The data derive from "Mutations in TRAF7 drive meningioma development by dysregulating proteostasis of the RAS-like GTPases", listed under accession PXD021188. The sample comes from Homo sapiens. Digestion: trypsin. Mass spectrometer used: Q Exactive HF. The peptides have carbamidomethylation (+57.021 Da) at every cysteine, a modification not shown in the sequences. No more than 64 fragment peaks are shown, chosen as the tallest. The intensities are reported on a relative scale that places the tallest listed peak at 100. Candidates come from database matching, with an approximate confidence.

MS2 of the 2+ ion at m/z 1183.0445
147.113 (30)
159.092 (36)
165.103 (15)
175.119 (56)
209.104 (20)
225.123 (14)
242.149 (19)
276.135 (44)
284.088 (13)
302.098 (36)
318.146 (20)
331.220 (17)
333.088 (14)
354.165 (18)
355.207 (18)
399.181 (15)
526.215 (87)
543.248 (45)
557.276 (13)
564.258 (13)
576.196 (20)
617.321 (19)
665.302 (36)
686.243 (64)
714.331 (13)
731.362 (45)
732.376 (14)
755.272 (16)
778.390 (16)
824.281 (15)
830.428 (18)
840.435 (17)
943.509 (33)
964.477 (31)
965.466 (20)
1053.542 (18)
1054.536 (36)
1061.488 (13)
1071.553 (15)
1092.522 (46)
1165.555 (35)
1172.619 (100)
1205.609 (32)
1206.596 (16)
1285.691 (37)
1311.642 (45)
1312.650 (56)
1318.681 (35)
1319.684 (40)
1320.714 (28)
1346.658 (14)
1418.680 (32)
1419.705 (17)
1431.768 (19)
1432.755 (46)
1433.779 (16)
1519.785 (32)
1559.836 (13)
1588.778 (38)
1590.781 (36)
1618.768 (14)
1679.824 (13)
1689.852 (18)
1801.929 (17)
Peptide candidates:
  [-17.0265]-QLEGDCCSFITQLVNHFWK 99%
Mods: cyclisation to pyroglutamate on the N-terminus; Formula: C106H153N27O31S2; Precursor error: +3.3 ppm; Protein's organism: Homo sapiens
Labelled peaks:
y9: 1172.619
b5: 526.215
b6: 686.243
y11: 1432.755
y5: 731.362
y10: 1285.691
immonium W: 159.092
y8-NH3: 1054.536
int. EGD: 302.098
y7: 943.509
y12: 1519.785
y1: 147.113
y4: 617.321
y6: 830.428
b3: 354.165
y13++: 840.435
y8: 1071.553
int. GDC: 333.088
b2: 225.123
y13: 1679.824
y5-NH3: 714.331
int. EGD-H2O: 284.088